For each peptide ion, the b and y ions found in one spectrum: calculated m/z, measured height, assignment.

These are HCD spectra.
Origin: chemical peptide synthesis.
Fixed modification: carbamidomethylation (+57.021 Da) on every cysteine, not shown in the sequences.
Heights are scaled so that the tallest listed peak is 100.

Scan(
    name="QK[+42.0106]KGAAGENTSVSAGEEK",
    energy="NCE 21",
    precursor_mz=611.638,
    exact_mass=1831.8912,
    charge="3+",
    mzs=[147.113, 276.155, 360.182, 403.698, 406.717, 454.222, 462.219, 463.738, 511.243, 514.262, 533.257, 557.778, 604.276, 607.312, 620.289, 650.828, 686.347, 719.357, 779.379, 806.389, 812.426, 843.900, 907.437, 926.469, 1021.480],
    intensities=[2, 5, 5, 4, 22, 11, 22, 26, 13, 45, 21, 42, 5, 30, 100, 5, 3, 62, 13, 88, 12, 3, 28, 3, 16],
    assignment=["y1", "y2", "y7^2", "y8^2", "b8^2", "y9^2", "y4", "b9^2", "y10^2", "b10^2", "y5", "b11^2", "y12^2", "b12^2", "y6", "b13^2", "b14^2", "y7", "b16^2", "y8", "b8", "b17^2", "y9", "b9", "y10"]
)

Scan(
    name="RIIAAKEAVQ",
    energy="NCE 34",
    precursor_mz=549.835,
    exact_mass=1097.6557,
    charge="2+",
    mzs=[147.076, 246.145, 270.192, 317.182, 327.227, 383.277, 391.748, 427.266, 454.314, 476.801, 525.351, 574.320, 653.446, 782.488, 853.525, 952.594],
    intensities=[82, 29, 5, 2, 5, 13, 37, 100, 27, 39, 72, 2, 35, 30, 27, 20],
    assignment=["y1", "y2", "b2", "y3", "b6^2", "b3", "b7^2", "b8^2", "b4", "b9^2", "b5", "y5", "b6", "b7", "b8", "b9"]
)

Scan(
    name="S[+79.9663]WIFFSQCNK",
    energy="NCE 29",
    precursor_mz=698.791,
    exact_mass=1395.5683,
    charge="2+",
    mzs=[147.113, 261.156, 354.085, 421.186, 467.169, 549.245, 636.277, 783.345, 930.414, 1043.498],
    intensities=[6, 8, 14, 11, 22, 5, 34, 39, 100, 17],
    assignment=["y1", "y2", "b2", "y3", "b3", "y4", "y5", "y6", "y7", "y8"]
)